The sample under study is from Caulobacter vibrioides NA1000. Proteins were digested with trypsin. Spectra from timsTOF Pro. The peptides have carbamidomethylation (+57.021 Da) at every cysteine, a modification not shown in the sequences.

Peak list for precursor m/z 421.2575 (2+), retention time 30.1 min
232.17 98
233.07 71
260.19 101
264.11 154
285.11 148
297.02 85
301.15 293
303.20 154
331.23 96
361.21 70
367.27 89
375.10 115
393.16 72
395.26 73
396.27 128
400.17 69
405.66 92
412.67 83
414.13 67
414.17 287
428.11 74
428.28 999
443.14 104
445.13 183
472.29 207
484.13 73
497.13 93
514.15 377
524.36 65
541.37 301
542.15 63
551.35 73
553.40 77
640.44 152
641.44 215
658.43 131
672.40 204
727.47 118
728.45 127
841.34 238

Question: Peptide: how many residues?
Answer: 8 residues long.

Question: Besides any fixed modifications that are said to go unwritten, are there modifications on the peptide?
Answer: No reportable modification.

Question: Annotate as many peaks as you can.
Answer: 331.23 -> y3 +ALK; 428.28 -> y4 +P; 541.37 -> y5 +L; 640.44 -> y6 +V; 727.47 -> y7 +S; 301.15 -> b3 +NSV; 395.26 -> internal LPAL

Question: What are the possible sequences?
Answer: {"NSVLPALK": "99%"}

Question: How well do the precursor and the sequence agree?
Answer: The theoretical value, m/z 421.2607, yields a relative error of -7.7 ppm.